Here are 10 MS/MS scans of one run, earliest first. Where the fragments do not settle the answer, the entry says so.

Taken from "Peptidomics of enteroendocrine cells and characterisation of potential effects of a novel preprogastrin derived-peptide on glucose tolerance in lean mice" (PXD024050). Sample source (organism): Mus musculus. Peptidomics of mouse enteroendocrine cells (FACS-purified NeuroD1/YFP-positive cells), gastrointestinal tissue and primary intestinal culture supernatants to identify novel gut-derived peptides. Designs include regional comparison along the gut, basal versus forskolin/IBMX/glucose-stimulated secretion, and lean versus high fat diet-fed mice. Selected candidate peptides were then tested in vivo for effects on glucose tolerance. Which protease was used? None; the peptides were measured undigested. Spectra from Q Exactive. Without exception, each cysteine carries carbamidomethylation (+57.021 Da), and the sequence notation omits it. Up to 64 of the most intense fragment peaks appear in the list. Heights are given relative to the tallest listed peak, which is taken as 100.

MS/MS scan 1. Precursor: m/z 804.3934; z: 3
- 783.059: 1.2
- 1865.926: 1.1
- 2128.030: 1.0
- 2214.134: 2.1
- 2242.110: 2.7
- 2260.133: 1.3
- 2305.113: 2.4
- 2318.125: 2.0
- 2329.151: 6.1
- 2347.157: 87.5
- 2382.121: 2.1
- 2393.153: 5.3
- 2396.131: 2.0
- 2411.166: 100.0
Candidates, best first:
1) MGSNRGASQAGM(ox)TGYGRPRQIIS - 50%
2) M(ox)GSNRGASQAGMTGYGRPRQIIS - 10%
3) another sequence or form - 40%
Localization is not certain.
Identified fragments (first sequence):
y18+	1865.926
p-CH4SO+++	783.059
p+	2411.166

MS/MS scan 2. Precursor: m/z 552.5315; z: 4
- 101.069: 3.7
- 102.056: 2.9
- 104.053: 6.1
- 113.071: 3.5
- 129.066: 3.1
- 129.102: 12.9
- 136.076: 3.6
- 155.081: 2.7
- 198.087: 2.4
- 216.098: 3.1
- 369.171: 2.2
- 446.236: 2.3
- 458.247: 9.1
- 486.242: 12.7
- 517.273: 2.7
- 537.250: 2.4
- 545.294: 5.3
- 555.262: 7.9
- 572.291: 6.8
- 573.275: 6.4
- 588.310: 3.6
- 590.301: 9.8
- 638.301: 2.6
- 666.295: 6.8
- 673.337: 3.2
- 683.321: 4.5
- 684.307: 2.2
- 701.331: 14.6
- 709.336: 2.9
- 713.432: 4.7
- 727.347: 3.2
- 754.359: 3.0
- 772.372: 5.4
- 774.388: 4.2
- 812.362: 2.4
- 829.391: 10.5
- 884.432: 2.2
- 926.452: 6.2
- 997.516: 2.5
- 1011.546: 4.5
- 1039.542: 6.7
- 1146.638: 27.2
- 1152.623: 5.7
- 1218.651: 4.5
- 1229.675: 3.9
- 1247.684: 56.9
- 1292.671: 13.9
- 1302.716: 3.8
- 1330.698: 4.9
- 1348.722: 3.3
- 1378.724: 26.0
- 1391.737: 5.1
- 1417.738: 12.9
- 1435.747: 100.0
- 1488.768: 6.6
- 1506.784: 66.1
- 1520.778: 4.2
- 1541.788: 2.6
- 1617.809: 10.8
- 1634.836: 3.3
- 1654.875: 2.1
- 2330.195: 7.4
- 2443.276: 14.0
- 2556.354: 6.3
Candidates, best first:
1) SNRGASQAGMTGYGRPRQIIS - 90%
Calculated mass: 2206.1025 Da; Intensity explained: 70%
Identified fragments:
y6+	713.432
y10+	1146.638
y11+ +T	1247.684
y12+ +M	1378.724
y13+ +G	1435.747
y14+ +A	1506.784
y15+ +Q	1634.836
b5+	486.242
b6+ +S	573.275
b7+ +Q	701.331
b8+ +A	772.372
b9+ +G	829.391
y11-H2O+	1229.675
y13-H2O+	1417.738
y14-H2O+	1488.768
y15-NH3+	1617.809
b6-H2O+	555.262
b7-H2O+	683.321
b7-NH3+	684.307
b8-H2O+	754.359
b9-NH3+	812.362
a5+	458.247
a7+	673.337
int GA	129.066
int SQ-H2O	198.087
int SQ	216.098
immonium M	104.053
immonium Y	136.076

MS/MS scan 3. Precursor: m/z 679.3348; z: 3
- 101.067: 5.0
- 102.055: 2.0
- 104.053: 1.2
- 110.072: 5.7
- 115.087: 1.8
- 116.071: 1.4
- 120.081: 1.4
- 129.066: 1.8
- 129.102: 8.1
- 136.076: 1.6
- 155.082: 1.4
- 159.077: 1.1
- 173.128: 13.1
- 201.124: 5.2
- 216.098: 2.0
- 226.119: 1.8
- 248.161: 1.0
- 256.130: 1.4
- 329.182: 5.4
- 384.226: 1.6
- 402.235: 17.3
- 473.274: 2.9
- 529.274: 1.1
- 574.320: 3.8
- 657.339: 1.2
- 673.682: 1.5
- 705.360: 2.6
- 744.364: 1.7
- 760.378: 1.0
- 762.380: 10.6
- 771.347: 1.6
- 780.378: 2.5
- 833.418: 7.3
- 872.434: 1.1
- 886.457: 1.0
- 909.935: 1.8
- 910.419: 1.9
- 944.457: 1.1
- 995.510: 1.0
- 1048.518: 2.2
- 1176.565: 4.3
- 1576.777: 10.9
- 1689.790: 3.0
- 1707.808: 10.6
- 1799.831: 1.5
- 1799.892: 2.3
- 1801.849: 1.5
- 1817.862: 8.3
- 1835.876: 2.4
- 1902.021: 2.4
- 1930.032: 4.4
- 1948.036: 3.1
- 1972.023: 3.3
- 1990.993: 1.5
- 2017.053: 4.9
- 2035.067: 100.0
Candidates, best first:
1) SLQMGTNKGASQAGMTAPGTK - 99%
Calculated mass: 2034.9827 Da; Intensity explained: 47%
Identified fragments:
y2+ +TK	248.161
y4+ +PG	402.235
y5+ +A	473.274
y6+ +T	574.320
y7+ +M	705.360
y8+ +G	762.380
y9+ +A	833.418
y11+ +SQ	1048.518
y13+ +GA	1176.565
y16++ +TNK	760.378
y17+ +G	1576.777
y18+ +M	1707.808
y19+ +Q	1835.876
b2+ +SL	201.124
b3+ +Q	329.182
y1-H2O+	129.102
y2-NH3++	116.071
y4-H2O+	384.226
y8-H2O+	744.364
y10-NH3+	944.457
y17-NH3++	780.378
y19-H2O+	1817.862
y19-NH3++	909.935
a2+	173.128
int GA	129.066
int PG	155.082
int GT	159.077
int TN	216.098
int APG	226.119
int PGT	256.130
immonium M	104.053

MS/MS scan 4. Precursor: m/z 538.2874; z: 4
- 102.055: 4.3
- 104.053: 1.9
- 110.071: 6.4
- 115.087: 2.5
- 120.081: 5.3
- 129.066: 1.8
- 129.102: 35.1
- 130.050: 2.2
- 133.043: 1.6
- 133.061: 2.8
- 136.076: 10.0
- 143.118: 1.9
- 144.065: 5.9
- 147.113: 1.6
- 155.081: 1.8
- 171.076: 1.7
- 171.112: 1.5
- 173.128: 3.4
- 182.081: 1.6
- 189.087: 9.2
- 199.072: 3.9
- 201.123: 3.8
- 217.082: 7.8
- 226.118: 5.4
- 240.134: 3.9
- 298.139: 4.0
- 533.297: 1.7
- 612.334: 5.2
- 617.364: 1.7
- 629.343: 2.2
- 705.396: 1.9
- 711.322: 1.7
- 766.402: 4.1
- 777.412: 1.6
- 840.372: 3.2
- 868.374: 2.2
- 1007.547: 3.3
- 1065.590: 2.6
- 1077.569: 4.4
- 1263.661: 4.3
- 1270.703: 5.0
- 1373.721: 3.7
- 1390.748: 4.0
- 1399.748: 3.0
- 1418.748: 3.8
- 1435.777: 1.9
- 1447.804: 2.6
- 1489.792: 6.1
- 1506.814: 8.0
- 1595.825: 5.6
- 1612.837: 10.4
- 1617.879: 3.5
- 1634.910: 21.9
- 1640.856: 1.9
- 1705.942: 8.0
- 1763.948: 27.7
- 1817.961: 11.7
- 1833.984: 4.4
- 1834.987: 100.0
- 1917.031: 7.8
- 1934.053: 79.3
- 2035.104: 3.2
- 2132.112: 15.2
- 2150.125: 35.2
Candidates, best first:
1) DTVAEKALQEYRRKSRAE - 90%
Calculated mass: 2149.1240 Da; Intensity explained: 68%
Identified fragments:
y8+	1065.590
y8++	533.297
y11+ +LQE	1435.777
y12+ +A	1506.814
y13+ +K	1634.910
y14+ +E	1763.948
y15+ +A	1834.987
y15+++	612.334
y16+ +V	1934.053
y17+ +T	2035.104
b2+ +DT	217.082
y1-H2O+	130.050
y11-NH3+	1418.748
y12-NH3+	1489.792
y13-NH3+	1617.879
y15-NH3+	1817.961
y16-NH3+	1917.031
b2-H2O+	199.072
b3-H2O+	298.139
a2+	189.087
p+	2150.125
int VA-CO	143.118
int VA	171.112
int TV-CO	173.128
int TV	201.123
immonium E	102.055
immonium Y	136.076

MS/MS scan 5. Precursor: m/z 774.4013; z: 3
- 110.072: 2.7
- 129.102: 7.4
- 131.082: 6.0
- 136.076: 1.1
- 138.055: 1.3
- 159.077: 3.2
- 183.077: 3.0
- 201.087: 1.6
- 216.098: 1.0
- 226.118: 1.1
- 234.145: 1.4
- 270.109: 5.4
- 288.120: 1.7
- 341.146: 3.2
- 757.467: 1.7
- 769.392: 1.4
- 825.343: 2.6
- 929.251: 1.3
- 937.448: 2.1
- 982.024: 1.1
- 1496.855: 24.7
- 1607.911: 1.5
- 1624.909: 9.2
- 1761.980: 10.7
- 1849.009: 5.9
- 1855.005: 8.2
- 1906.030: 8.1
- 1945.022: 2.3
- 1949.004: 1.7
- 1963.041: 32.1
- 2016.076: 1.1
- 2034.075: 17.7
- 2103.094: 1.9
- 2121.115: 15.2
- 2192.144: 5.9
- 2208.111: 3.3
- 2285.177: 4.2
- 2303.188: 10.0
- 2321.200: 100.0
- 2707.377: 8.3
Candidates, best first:
1) (ac)-SASAGGSHQPSQSRAIPTRTVAI - 90%
Calculated mass: 2320.1884 Da; Intensity explained: 84%
Identified fragments:
y7+	757.467
y14+	1496.855
y15+ +Q	1624.909
y16+ +H	1761.980
y17+ +S	1849.009
y18+ +G	1906.030
y19+ +G	1963.041
y19++	982.024
y20+ +A	2034.075
y21+ +S	2121.115
y22+ +A	2192.144
b2+ +(ac)-SA	201.087
b3+ +S	288.120
b9+	825.343
y15-NH3+	1607.911
y19-H2O+	1945.022
y20-H2O+	2016.076
y21-H2O+	2103.094
b2-H2O+	183.077
b3-H2O+	270.109
b4-H2O+	341.146
p+	2321.200
int AS-CO	131.082
int AS	159.077
int SQ	216.098
int QP	226.118
immonium H	110.072

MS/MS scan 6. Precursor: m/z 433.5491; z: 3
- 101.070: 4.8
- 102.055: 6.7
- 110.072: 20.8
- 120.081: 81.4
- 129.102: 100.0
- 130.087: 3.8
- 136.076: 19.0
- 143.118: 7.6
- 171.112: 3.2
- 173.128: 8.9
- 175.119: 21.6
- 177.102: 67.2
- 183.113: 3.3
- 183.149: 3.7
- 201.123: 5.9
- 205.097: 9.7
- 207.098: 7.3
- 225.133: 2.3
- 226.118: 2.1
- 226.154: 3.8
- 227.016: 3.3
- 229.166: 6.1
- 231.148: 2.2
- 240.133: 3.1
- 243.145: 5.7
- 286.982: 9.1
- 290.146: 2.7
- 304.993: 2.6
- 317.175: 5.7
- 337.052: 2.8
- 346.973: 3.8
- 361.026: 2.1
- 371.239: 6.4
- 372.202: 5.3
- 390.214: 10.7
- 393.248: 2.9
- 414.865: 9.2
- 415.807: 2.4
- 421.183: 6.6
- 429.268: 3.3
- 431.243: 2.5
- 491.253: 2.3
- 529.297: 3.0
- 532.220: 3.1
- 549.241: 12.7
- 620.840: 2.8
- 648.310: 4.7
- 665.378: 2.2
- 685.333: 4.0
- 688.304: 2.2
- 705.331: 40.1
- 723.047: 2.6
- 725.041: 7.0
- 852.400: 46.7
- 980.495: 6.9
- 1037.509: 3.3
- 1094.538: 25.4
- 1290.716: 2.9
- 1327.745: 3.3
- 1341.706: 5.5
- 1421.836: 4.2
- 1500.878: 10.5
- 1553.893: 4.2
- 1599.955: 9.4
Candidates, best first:
1) GFGGKFGVQMDR - 99%
Calculated mass: 1297.6237 Da; Intensity explained: 51%
Identified fragments:
y1+ +R	175.119
y2+ +D	290.146
y3+ +M	421.183
y4+ +Q	549.241
y5+ +V	648.310
y6+ +G	705.331
y7+ +F	852.400
y8+ +K	980.495
y9+ +G	1037.509
y10+ +G	1094.538
b2+ +GF	205.097
y4-NH3+	532.220
y6-NH3+	688.304
a2+	177.102
int GGK	243.145
int FGGK	390.214
immonium Q	101.070
immonium F	120.081

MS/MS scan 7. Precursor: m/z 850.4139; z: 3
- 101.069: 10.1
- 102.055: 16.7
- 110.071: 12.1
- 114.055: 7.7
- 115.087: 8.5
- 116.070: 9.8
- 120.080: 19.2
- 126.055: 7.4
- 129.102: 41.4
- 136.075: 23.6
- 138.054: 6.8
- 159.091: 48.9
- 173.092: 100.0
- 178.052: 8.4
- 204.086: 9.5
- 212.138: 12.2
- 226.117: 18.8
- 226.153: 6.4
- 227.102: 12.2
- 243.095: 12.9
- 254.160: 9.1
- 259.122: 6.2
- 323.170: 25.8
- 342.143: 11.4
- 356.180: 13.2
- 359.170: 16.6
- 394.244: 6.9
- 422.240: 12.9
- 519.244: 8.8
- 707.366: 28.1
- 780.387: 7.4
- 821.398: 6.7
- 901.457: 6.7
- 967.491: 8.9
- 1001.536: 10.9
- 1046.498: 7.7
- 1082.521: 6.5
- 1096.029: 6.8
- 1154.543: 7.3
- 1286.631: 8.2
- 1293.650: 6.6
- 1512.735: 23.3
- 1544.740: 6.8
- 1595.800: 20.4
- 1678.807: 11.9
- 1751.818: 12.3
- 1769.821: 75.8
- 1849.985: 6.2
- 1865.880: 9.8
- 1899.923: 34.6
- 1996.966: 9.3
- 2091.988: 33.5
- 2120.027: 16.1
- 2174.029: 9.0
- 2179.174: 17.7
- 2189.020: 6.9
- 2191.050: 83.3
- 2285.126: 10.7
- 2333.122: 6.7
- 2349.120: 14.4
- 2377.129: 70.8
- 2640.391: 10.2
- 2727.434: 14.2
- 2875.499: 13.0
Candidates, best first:
1) RPPPVCPPPKCPEPCPPQVWPG - 90%
Calculated mass: 2548.2178 Da; Intensity explained: 57%
Identified fragments:
y2+ +PG	173.092
y3+ +W	359.170
b2+ +RP	254.160
b6+	707.366
b8+ +PP	901.457
b11+ +PKC	1286.631
b13+ +PE	1512.735
b15+ +PC	1769.821
b18+ +PPQ	2091.988
b18++	1046.498
b19+ +V	2191.050
b19++	1096.029
b20+ +W	2377.129
b15-H2O+	1751.818
b19-NH3+	2174.029
a20+	2349.120
int PQ	226.117
int PK	226.153
int PE	227.102
int PPQ	323.170
int PPQV	422.240
immonium E	102.055
immonium W	159.091

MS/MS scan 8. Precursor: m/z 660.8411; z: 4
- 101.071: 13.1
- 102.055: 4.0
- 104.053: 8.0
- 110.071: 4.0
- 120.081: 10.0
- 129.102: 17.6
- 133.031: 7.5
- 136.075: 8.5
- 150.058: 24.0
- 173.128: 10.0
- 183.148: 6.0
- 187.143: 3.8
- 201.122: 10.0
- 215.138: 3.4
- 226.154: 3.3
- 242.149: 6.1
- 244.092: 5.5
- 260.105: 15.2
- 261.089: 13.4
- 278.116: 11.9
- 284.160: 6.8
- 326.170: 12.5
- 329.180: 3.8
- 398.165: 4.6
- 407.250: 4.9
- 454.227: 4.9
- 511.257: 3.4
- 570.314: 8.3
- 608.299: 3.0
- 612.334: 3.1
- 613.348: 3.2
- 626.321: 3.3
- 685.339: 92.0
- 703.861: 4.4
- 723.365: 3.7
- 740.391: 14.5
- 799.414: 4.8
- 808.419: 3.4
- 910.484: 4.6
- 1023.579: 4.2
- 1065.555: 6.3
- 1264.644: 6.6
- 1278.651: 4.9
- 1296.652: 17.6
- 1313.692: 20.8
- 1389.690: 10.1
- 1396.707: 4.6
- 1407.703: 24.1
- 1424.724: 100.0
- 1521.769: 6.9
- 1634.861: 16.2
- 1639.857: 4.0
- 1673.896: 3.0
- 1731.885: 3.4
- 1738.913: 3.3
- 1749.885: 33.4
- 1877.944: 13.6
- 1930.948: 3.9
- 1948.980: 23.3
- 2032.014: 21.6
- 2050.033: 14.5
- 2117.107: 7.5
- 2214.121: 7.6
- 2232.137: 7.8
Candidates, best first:
1) RHLYDPKLGTDQPLDQATISLQM - 99%
Calculated mass: 2639.3377 Da; Intensity explained: 74%
Identified fragments:
y1+ +M	150.058
y2+ +Q	278.116
b3+ +RHL	407.250
b4+ +Y	570.314
b5+ +D	685.339
b7+ +PK	910.484
b8+ +L	1023.579
b12+	1424.724
b13+ +P	1521.769
b14+ +L	1634.861
b15+ +D	1749.885
b16+ +Q	1877.944
b17+ +A	1948.980
b18+ +T	2050.033
y2-H2O+	260.105
y2-NH3+	261.089
b11-H2O+	1278.651
b12-NH3+	1407.703
b12-H2O++	703.861
b15-H2O+	1731.885
b18-H2O+	2032.014
b20-H2O+	2232.137
int IS-CO	173.128
int TI-CO	187.143
int IS	201.122
int TI	215.138
int PK	226.154
int LQ	242.149
int DQ	244.092
int PLD	326.170
int SLQ	329.180
int DQPL	454.227
int PKLGTD	612.334
immonium Q	101.071
immonium M	104.053
immonium H	110.071
immonium Y	136.075

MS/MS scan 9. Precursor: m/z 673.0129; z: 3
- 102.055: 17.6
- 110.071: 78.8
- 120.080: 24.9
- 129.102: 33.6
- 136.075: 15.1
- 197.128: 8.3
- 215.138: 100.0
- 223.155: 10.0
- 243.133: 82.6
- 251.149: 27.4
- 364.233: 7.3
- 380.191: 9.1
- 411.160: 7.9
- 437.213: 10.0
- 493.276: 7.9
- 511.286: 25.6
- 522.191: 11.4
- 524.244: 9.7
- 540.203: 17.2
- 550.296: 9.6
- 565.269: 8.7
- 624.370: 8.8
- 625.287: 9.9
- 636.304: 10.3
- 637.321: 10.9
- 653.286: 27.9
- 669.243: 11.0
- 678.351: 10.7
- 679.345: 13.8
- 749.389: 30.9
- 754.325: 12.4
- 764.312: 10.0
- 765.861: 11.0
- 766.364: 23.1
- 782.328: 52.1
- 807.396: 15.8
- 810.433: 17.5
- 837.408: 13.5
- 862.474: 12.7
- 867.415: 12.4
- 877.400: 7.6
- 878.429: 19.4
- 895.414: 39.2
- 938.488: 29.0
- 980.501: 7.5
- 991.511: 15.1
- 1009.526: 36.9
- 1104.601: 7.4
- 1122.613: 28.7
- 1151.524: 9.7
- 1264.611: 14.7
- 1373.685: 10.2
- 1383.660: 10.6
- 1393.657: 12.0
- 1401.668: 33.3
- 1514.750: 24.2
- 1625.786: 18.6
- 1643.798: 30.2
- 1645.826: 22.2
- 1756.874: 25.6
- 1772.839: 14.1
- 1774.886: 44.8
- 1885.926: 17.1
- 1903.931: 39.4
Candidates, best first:
1) IEESGEHIIAGAGELHLEI - 98%
Calculated mass: 2016.0164 Da; Intensity explained: 63%
Identified fragments:
y4+	511.286
y5+ +L	624.370
y7+ +GE	810.433
y9+ +GA	938.488
y10+ +A	1009.526
y11+ +I	1122.613
y17+	1774.886
y18+ +E	1903.931
b2+ +IE	243.133
b7+	782.328
b8+ +I	895.414
b13+	1264.611
b14+ +E	1393.657
b16+ +LH	1643.798
b17+ +L	1756.874
b18+ +E	1885.926
y4-H2O+	493.276
y10-H2O+	991.511
y11-H2O+	1104.601
b7-H2O+	764.312
b8-H2O+	877.400
b16-H2O+	1625.786
a2+	215.138
a8+	867.415
int HI-CO	223.155
int HI	251.149
int HII	364.233
int EHI	380.191
int SGEH	411.160
int GEHI	437.213
immonium E	102.055
immonium H	110.071

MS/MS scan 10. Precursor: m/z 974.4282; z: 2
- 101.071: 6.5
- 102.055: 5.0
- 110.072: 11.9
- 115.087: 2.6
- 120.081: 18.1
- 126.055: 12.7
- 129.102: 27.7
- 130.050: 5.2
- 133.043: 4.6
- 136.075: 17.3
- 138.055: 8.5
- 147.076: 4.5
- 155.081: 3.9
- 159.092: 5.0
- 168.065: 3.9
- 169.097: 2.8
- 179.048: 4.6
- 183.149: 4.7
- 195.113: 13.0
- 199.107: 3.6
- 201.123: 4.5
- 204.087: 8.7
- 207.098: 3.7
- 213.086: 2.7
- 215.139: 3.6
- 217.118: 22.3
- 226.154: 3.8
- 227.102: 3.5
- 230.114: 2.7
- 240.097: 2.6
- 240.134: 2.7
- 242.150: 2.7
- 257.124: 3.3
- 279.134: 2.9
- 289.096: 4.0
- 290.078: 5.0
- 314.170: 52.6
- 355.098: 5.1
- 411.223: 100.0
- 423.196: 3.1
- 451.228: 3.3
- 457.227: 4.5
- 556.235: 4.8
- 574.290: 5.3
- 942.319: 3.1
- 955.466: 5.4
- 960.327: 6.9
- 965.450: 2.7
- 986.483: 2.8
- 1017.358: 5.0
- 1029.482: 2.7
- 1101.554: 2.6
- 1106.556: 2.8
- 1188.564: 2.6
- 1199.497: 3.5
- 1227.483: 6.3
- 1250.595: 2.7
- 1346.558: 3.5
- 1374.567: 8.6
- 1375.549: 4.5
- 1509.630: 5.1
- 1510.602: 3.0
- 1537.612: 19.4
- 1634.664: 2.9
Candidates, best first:
1) HGMMVCEDGPIFYPPPT - 99%
Calculated mass: 1946.8365 Da; Intensity explained: 64%
Identified fragments:
y2+ +PT	217.118
y3+ +P	314.170
y4+ +P	411.223
y5+ +Y	574.290
b5+	556.235
b8+ +CED	960.327
b9+ +G	1017.358
b11+ +PI	1227.483
b12+ +F	1374.567
b13+ +Y	1537.612
b14+ +P	1634.664
y1-H2O+	102.055
y2-H2O+	199.107
b8-H2O+	942.319
a11+	1199.497
a12+	1346.558
a13+	1509.630
int GP	155.081
int PP	195.113
int CE	290.078
immonium H	110.072
immonium F	120.081
immonium C(cam)	133.043
immonium Y	136.075